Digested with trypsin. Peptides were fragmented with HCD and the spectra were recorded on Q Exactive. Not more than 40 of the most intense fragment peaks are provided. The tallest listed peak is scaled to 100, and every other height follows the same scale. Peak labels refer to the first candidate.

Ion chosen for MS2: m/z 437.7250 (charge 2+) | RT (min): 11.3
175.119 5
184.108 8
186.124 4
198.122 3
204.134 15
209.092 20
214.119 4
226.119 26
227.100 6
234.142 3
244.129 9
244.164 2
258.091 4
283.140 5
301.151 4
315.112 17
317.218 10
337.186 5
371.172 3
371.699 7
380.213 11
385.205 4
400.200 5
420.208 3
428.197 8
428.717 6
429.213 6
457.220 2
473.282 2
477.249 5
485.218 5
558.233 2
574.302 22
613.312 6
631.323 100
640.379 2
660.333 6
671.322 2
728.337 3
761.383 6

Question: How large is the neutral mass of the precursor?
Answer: 873.435 Da = 2 × (m/z − 1.00728).

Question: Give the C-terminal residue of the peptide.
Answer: Lysine (K)

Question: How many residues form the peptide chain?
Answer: It has 8 residues.

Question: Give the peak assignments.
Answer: {"y6": 631.323, "b2-H2O": 226.119, "y5": 574.302, "int GPC[Carbamidomethyl]": 315.112, "y2": 204.134, "y7²⁺": 380.213, "y3": 317.218, "b2": 244.129, "int GPC[Carbamidomethyl]L": 428.197, "y7-NH3²⁺": 371.699, "prec-H2O²⁺": 428.717, "b2-NH3": 227.100, "prec-NH3²⁺": 429.213, "y4": 477.249, "b3-H2O": 283.140, "y2-H2O": 186.124, "b3": 301.151, "int PC[Carbamidomethyl]": 258.091, "int PC[Carbamidomethyl]L": 371.172, "b7": 728.337, "b5": 558.233, "b6": 671.322}

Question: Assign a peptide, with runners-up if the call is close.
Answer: DKGPC[Carbamidomethyl]LGK (prob. 99%)